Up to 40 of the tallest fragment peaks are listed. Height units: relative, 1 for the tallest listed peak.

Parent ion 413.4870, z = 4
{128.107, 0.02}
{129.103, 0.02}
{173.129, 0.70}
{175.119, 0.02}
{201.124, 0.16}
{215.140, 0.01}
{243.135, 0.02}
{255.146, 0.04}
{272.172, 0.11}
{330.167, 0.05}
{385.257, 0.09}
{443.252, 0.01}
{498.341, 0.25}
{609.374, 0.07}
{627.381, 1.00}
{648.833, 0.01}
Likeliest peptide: LLSSGPGGGLAEINLPR (prob. 60%)
Measured neutral mass: 1649.919 Da
Peak labels:
mz,ion
175.119,y1
272.172,y2
385.257,y3
255.146,y2-NH3
Another precursor seems to contribute: SIELLPR (2+, m/z 414.25): b2 201.124, b3 330.167, b4 443.252, y4 498.341, y5 627.381

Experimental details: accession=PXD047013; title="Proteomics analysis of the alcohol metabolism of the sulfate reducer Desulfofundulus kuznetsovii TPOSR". The biological material was derived from Desulfofundulus sp. TPOSR. Recorded for this sample: strain: TPOSR (DSM 110707); genome: GCF_011393055.1; material: cells; treatment: lactate (20 mM) as electron donor; time: mid-exponential phase. Proteins were digested with trypsin. Precursors were fragmented using HCD; instrument: Orbitrap Exploris 480.